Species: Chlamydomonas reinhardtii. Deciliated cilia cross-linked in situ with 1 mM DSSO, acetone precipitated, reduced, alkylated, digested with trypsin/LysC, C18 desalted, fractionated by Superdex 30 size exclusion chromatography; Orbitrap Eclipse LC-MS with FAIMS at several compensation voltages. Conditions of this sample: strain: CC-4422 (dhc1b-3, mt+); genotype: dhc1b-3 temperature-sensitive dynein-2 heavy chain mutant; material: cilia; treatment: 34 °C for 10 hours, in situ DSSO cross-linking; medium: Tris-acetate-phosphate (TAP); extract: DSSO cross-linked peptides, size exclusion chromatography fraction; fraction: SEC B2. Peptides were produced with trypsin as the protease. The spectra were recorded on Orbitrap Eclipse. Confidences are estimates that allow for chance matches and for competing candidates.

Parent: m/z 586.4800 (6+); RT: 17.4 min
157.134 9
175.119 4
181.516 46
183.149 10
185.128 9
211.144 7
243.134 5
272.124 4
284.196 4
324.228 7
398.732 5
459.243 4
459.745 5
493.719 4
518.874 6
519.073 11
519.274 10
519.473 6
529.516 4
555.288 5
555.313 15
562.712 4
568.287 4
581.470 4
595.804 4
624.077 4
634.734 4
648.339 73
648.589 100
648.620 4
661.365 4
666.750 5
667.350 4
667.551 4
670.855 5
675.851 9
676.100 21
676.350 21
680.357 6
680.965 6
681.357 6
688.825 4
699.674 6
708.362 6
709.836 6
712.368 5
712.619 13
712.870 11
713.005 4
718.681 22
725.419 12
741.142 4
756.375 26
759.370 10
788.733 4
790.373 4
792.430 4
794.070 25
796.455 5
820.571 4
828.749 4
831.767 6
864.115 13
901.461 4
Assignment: LAVAAELGAQPLLLGSTRPAHASGEADEEREAKR, high
Calculated mass: 3512.8336 Da | Mass error: +0.8 ppm | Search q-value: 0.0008 | Protein match: Enoyl reductase (ER) domain-containing protein (CHLRE_10g431550v5, A8IB95) | Residues: 218-251 | Observed mass: 3512.836 Da
Fragment ions:
a2: 157.13
y1: 175.12
b2: 185.13
internal AAE: 272.12
b3: 284.20
internal PLL: 324.23
y7^2+: 459.24
y7^2+ 13C: 459.75
b6: 555.31
y12^2+: 688.83
y19^3+: 699.67
y20^3+: 718.68
b8: 725.42
y21^3+: 756.38
y22^3+: 794.07
b9: 796.46
y23^3+: 831.77
y24^3+: 864.12